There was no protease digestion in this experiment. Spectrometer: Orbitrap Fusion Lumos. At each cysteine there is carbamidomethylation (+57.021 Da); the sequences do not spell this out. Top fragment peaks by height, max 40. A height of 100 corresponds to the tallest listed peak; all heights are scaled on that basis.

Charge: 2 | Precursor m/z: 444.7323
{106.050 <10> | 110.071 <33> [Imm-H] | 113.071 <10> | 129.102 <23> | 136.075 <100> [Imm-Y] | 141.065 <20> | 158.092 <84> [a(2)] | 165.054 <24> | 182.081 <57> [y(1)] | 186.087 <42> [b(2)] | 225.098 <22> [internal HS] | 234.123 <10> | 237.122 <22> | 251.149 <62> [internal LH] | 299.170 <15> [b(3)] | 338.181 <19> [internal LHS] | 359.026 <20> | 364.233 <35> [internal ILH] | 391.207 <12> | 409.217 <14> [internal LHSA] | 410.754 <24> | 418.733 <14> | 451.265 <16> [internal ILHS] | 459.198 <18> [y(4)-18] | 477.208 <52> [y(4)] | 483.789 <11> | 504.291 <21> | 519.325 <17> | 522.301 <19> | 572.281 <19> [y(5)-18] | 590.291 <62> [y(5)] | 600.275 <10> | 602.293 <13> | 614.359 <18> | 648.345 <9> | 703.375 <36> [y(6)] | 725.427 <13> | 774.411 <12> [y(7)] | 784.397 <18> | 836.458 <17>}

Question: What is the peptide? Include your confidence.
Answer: NAILHSAY
Assignment confidence: confident